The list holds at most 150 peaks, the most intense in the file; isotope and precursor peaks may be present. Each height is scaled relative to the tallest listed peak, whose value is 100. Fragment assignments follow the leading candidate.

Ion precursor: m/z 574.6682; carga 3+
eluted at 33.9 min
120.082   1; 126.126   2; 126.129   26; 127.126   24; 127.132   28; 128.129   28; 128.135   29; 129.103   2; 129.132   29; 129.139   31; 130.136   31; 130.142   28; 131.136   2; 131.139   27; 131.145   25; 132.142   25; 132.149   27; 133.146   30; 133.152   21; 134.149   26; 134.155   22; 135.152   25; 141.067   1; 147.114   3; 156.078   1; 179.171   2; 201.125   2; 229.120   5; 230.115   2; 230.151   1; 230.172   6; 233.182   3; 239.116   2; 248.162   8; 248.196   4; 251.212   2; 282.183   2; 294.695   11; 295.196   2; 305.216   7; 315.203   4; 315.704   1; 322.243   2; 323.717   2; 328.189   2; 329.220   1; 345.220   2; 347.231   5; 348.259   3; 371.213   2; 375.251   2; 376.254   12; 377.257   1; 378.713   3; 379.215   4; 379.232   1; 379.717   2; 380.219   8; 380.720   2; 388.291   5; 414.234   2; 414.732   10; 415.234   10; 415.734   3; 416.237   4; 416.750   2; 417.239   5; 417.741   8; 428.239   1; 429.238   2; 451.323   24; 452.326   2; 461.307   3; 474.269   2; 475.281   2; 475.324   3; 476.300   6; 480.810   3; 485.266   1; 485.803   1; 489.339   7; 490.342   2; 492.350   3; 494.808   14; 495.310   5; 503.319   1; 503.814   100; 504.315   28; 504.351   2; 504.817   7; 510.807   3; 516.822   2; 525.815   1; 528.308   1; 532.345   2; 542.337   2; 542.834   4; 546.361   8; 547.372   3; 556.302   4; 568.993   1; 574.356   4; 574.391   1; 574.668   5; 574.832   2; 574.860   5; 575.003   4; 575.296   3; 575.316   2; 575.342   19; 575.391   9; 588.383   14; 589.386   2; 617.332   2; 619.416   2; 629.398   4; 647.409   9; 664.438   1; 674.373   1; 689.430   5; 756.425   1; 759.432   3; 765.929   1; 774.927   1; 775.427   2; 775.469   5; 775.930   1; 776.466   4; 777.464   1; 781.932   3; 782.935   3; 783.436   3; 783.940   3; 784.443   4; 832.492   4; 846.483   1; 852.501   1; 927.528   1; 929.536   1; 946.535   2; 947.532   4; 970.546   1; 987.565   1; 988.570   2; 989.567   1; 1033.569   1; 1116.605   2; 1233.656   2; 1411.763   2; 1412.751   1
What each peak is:
y1	451.323
y2	588.383
y2(2+)	294.695
y3	689.430
y3(2+)	345.220
y6	947.532
y6(2+)	474.269
y9	1233.656
y9(2+)	617.332
b1	376.254
b2	489.339
b3	546.361
b4	647.409
b5	775.469
b6	832.492
b7	946.535
b8	1033.569
y4-17	759.432
y4-17(2+)	380.219
b4-18	629.398
b9-18	1116.605
a1	348.259
a4	619.416
precursor-17(3+)	568.993
precursor(3+)	574.668
intact tag	305.216
tag reporter	126.126
tag reporter	126.129
tag reporter	127.126
tag reporter	127.132
tag reporter	128.129
tag reporter	128.135
tag reporter	129.132
tag reporter	129.139
tag reporter	130.136
tag reporter	130.142
tag reporter	131.136
tag reporter	131.139
tag reporter	131.145
tag reporter	132.142
tag reporter	132.149
tag reporter	133.146
tag reporter	133.152
tag reporter	134.149
tag reporter	134.155
tag reporter	135.152
y2(2+) isotope	295.196
b1 isotope	377.257
y4-17(2+) isotope	380.720
y1 isotope	452.326
b2 isotope	490.342
precursor(3+) isotope	575.003
y2 isotope	589.386
b5 isotope	776.466
b5 2nd isotope	777.464
Call: [TMTpro]-ALGTQGNSTHK[TMTpro] [secure]
Modified residues: a TMTpro tag on the N-terminus and a TMTpro tag on K11; Molecular formula: C61[13C]14H126N18[15N]4O23; Share of listed intensity explained: 61%; Bond coverage: 10 of 10; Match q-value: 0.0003; Protein: F-box/WD repeat-containing protein 9 (Fbxw9, F8VPX2); Location: 216-226; Measured neutral mass: 1720.983 Da

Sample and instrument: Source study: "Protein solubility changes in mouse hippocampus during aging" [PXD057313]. Sampled organism(s): Mus musculus. Recorded for this sample: run type: fraction series; material: hippocampus; fraction: 1. The sample was digested using trypsin. Fragmentation: HCD; instrument: Orbitrap Exploris 480.